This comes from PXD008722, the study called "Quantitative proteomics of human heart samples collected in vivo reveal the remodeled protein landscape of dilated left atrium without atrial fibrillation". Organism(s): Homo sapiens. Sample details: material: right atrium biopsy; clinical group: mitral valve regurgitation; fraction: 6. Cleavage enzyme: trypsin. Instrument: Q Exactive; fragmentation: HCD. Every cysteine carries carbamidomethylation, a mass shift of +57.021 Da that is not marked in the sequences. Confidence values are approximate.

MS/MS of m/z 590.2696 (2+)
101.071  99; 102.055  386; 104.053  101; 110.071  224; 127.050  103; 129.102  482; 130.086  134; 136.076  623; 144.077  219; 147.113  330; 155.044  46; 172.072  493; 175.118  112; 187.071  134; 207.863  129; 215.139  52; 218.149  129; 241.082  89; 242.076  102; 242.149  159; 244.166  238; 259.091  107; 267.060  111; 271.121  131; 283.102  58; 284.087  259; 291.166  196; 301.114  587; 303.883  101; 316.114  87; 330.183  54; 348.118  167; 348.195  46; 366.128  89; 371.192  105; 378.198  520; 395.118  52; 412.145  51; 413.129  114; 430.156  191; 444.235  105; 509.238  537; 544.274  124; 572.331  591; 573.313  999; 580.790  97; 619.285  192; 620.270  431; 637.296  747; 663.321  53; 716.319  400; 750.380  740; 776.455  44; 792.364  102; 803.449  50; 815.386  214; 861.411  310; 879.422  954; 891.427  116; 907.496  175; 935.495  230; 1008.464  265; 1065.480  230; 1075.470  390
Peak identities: 147.11 is y1 +K; 291.17 is y3 +GS; 378.20 is y4 +S; 509.24 is y5 +M; 637.30 is y6 +Q; 750.38 is y7 +I; 879.42 is y8 +E; 1008.46 is y9 +Q(+0.98); 1065.48 is y10 +G; 172.07 is b2 +NG; 301.11 is b3 +Q(+0.98); 430.16 is b4 +E; 129.10 is y1-H2O; 130.09 is y1-NH3; 619.29 is y6-H2O; 620.27 is y6-NH3; 861.41 is y8-H2O; 155.04 is b2-NH3; 283.10 is b3-H2O; 284.09 is b3-NH3; 412.15 is b4-H2O; 413.13 is b4-NH3; 144.08 is a2; 187.07 is int. GQ(+0.98); 241.08 is int. Q(+0.98)E-H2O; 242.15 is int. IQ; 259.09 is int. Q(+0.98)E; 316.11 is int. GQ(+0.98)E; 371.19 is int. EIQ; 101.07 is imm. Q; 102.06 is imm. E; 104.05 is imm. M
Proposed sequence: NGQ(+0.98)EIQMSGSK
Certainty: 99%
Molecular formula: C46H78N14O20S
Monoisotopic mass: 1178.5238 Da
Precursor error: +0.8 ppm
Explained intensity: 60%
Bond coverage: 9 of 10
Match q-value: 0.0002
Organism: Homo sapiens
Observed mass: 1178.525 Da